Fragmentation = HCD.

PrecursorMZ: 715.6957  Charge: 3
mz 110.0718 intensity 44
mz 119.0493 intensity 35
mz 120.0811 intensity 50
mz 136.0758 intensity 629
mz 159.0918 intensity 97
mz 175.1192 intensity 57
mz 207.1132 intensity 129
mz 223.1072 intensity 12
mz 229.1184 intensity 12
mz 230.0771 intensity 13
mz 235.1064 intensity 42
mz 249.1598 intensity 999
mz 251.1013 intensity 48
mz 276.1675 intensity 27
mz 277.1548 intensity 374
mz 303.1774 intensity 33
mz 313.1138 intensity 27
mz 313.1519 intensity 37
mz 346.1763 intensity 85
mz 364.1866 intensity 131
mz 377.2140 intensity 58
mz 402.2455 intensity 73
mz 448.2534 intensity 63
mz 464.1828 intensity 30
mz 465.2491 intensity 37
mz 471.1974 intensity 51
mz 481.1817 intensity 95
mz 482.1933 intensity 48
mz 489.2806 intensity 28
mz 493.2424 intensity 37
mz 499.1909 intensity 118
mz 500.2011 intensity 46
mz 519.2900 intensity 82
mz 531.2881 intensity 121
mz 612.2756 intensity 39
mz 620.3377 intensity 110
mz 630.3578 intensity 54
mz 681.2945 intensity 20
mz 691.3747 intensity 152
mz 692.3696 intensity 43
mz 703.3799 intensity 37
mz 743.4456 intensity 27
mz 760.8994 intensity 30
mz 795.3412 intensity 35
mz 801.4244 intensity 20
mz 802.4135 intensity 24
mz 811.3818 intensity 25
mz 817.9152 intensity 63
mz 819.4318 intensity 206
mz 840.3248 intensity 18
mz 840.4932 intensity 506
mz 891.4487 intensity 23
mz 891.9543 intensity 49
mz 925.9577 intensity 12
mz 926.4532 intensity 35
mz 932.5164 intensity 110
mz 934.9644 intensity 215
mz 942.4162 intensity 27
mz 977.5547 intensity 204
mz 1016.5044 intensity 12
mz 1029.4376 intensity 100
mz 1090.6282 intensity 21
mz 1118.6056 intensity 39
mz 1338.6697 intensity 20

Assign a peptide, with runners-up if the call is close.
  LYSFNDNNSIHPLVEVQR - 99%

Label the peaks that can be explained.
175.12 y1 | 303.18 y2 | 402.25 y3 | 531.29 y4 | 630.36 y5 | 743.45 y6 | 840.49 y7 | 977.55 y8 | 489.28 y8^2+ | 1090.63 y9 | 703.38 y12^2+ | 760.90 y13^2+ | 817.92 y14^2+ | 891.45 y15^2+ | 934.96 y16^2+ | 1016.50 y17^2+ | 277.15 b2 | 364.19 b3 | 925.96 y16-H2O^2+ | 926.45 y16-NH3^2+ | 346.18 b3-H2O | 493.24 b4-H2O | 249.16 a2 | 207.11 internal-SF-CO | 223.11 internal-YS-CO | 229.12 internal-VE | 230.08 internal-ND | 235.11 internal-SF | 251.10 internal-YS | 110.07 imm(H) | 120.08 imm(F) | 136.08 imm(Y) | 891.95 y15^2+ iso1

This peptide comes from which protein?
Diphthine methyltransferase (DPH7, Q9BTV6), residues 68 to 85.